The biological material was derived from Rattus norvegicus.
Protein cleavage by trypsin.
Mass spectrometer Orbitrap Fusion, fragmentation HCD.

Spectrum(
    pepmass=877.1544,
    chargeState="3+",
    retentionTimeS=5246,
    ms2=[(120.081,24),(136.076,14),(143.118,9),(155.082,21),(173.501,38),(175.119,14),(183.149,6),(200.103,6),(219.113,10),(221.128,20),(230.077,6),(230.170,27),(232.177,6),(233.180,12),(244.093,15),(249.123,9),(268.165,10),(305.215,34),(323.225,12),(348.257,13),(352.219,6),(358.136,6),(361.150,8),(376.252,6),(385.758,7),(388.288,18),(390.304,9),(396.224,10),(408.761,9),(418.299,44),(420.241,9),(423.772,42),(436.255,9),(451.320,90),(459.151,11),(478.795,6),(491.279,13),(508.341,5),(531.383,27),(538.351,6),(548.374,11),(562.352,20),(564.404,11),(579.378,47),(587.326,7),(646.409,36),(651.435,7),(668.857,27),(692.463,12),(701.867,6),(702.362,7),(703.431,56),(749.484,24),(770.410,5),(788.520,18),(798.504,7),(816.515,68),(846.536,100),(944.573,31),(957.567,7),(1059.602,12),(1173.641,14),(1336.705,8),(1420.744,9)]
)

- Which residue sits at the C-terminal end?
  Lysine, written K.

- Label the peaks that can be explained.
  451.320 (y1 +K(+304.21)), 579.378 (y2 +Q), 692.463 (y3 +I), 749.484 (y4 +G), 846.536 (y5 +P), 423.772 (y5++), 418.299 (b1 +(+304.21)-L), 531.383 (b2 +L), 646.409 (b3 +D), 703.431 (b4 +G), 816.515 (b5 +I), 944.573 (b6 +Q), 1059.602 (b7 +D), 1173.641 (b8 +N), 1336.705 (b9 +Y), 562.352 (y2-NH3), 957.567 (y6-NH3), 798.504 (b5-H2O), 390.304 (a1), 788.520 (a5), 155.082 (int(PG)), 200.103 (int(AQ)), 219.113 (int(FA)), 221.128 (int(TF-CO)), 230.077 (int(DN)), 244.093 (int(QD)), 249.123 (int(TF)), 268.165 (int(PGI)), 358.136 (int(QDN)), 396.224 (int(QPGI)), 120.081 (Imm-F), 136.076 (Imm-Y), 305.215 (cleaved tag)

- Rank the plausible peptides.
  (+304.21)-LLDGIQDNYTFAQPGIQK(+304.21)
Certainty: almost certain

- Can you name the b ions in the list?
  b1, b2, b3, b4, b5, b6, b7, b8 and b9.

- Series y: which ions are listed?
  y1, y2, y3, y4 and y5.

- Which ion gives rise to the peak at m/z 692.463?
  The annotation at m/z 692.463 is y3, which stands for the last 3 residues (IQK), charge 1+.